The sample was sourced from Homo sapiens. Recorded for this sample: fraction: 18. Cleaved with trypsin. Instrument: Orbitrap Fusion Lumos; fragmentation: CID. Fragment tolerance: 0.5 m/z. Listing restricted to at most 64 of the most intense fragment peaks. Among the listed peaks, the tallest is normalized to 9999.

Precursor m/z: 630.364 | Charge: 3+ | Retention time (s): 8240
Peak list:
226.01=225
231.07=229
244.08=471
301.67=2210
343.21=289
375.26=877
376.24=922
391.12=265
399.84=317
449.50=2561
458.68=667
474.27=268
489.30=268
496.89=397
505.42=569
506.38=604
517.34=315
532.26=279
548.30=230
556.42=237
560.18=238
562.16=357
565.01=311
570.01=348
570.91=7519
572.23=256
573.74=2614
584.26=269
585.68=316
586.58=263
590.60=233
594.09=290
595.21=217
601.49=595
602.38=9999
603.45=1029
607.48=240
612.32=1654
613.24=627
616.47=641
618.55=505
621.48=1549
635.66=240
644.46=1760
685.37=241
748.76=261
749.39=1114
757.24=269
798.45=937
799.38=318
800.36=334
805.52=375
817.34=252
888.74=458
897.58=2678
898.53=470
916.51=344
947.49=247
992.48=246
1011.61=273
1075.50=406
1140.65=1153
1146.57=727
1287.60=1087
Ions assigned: y1 +K(tmt) (376.24), y2 +E (505.42), y3 +P (602.38), y3(2+) (301.67), y4 +F (749.39), y4(2+) (375.26), y6 +NE (992.48), y6(2+) (496.89), b4 (685.37), b5 +L (798.45), b6 +V (897.58), b6(2+) (449.50), b7 +N (1011.61), b7(2+) (506.38), b8 +E (1140.65), b8(2+) (570.91), b9 +F (1287.60), b9(2+) (644.46), y3 iso1 (603.45), b5 iso1 (799.38), b6 iso1 (898.53)
Peptide call: (tmt)-NILDLVNEFPEK(tmt) 0.99
Chemical formula: C81[13C]8H143N17[15N]2O25 | Theoretical neutral mass: 1888.0712 Da | Share of listed intensity explained: 65% | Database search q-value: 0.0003 | From protein: Oxidoreductase NAD-binding domain-containing protein 1 (OXNAD1, Q96HP4) | Residues: 227-238 | Species: Homo sapiens | Observed mass: 1888.070 Da | Order not fixed by the main ion series: N1-D4